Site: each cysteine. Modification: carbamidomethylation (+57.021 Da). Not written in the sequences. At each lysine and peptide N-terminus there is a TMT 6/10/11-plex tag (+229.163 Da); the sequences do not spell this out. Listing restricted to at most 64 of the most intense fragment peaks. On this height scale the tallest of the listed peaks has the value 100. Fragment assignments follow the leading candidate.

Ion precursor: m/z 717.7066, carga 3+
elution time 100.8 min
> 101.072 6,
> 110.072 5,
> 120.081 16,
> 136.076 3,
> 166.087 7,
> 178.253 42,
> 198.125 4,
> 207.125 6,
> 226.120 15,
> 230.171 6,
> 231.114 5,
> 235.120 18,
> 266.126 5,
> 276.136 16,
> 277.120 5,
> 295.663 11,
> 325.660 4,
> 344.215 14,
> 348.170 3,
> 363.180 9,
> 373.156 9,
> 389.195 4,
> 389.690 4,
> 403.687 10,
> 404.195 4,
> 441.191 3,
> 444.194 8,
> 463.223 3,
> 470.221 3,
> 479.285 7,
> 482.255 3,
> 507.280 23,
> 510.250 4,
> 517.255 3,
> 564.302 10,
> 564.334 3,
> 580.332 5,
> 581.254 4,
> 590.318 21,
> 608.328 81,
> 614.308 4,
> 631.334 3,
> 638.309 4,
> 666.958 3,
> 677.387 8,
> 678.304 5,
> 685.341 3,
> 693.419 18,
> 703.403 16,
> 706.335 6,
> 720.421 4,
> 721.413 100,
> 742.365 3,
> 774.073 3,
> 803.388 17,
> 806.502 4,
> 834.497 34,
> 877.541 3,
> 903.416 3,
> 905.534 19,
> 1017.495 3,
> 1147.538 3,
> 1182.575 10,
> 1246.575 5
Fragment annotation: y1 (166.087), y5 (706.335), y6 (803.388), y10 (1246.575), b1 (344.215), b2 (507.280), b3 (608.328), b4 (721.413), b5 (834.497), b6 (905.534), y2-H2O (276.136), y2-NH3 (277.120), y10-CH4SO (1182.575), b3-H2O (590.318), b4-H2O (703.403), a2 (479.285), a3 (580.332), a4 (693.419), a5 (806.502), a6 (877.541), internal-PQ-CO (198.125), internal-PH-CO (207.125), internal-PQ (226.120), internal-PH (235.120), internal-HQ (266.126), internal-PHQ (363.180), internal-PQM(+15.99) (373.156), internal-QFQ (404.195), internal-APQM(+15.99) (444.194), internal-PHQF (510.250), internal-PHQFQ (638.309), internal-PQM(+15.99)APH (678.304), Imm-Q (101.072), Imm-H (110.072), Imm-F (120.081), Imm-Y (136.076), cleaved tag (230.171)
Putative peptide: NYTIIAPQM(+15.99)APHQFQF
Est. probability: 95%
Competing matches: NYTIIAP(+15.99)QMAPHQFQF (prob. 5%)
The site of the modification is ambiguous.
Monoisotopic mass: 2150.0822 Da; Error: +7.3 ppm; Share of listed intensity explained: 77%; Cleavages seen: 9 of 15; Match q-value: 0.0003; Protein match: CoA-substrate-specific enzyme activase (Dhaf_2933, B8FYN3); Protein's organism: Desulfitobacterium hafniense; Observed mass: 2150.098 Da; Termini: one end was not made by the enzyme; Residues whose order the peaks leave open: P7-A10, H12-Q15

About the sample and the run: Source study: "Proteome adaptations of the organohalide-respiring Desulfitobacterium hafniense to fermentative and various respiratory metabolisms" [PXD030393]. The sample was obtained from Desulfitobacterium hafniense DCB-2. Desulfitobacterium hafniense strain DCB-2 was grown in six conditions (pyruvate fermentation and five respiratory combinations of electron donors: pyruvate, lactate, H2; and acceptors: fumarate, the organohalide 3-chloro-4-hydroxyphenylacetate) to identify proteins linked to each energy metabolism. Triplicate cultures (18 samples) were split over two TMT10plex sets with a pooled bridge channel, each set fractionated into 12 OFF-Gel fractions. Recorded for this sample: strain: DCB-2; material: cells; extract: OFF-Gel peptide fraction; fraction: 09. The digesting enzyme was trypsin. Fragmentation was carried out by HCD, with Orbitrap Fusion Lumos as the instrument.